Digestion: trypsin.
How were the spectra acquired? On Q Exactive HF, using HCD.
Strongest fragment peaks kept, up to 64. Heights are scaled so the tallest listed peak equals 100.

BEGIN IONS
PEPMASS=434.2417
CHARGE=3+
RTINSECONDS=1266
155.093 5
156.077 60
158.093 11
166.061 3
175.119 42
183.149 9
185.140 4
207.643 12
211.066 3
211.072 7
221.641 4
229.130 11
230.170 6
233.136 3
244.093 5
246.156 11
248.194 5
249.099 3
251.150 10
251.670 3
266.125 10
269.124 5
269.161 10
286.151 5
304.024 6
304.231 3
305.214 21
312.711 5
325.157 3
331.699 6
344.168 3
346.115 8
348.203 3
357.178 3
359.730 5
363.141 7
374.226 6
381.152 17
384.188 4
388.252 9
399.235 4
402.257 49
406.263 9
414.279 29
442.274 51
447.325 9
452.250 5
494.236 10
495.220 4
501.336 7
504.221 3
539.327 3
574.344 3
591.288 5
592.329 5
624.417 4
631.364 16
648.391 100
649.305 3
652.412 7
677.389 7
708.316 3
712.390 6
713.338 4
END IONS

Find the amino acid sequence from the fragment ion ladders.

The precursor is at m/z 434.2417, its charge is 3+, and its neutral mass is 1299.703 Da.

y series, C-terminal end first, starting from the mass of water plus a proton (19.018):
y1 156.077: +137.059 = H
y2 269.161: +113.084 = L/I
y3 384.188: +115.027 = D
y5 649.305: +265.117 = a gap that could be H + Q
Last y ion to MH+: 651.41 = an unread stretch

b series from the N-terminal end, starting value H+ (1.007):
b1 442.274: +441.267 = H with the terminal +304.21
b2 539.327: +97.053 = P
b3 652.412: +113.085 = L/I

That gives (tmtpro)-HPL<265.117>DLH; these steps do not settle the rest. Any L could be I.

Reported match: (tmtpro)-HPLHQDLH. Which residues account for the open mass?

265.117 = HQ (calculated 265.117)
Whole peptide: calculated 1299.701 Da, measured 1299.703.

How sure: firm
Peak identities: y(1) at 156.08; y(2) at 269.16; y(3) at 384.19; y(5) at 649.31; y(5)²⁺ at 325.16; b(1) at 442.27; b(1)²⁺ at 221.64; b(2) at 539.33; b(3) at 652.41; y(2)-H2O at 251.15; y(4)-H2O at 494.24; y(4)-NH3 at 495.22; a(1) at 414.28; a(3) at 624.42; internal-PLH at 348.20; internal-QDL at 357.18; internal-HQD at 381.15; internal-PLHQD at 591.29; intact tag at 305.21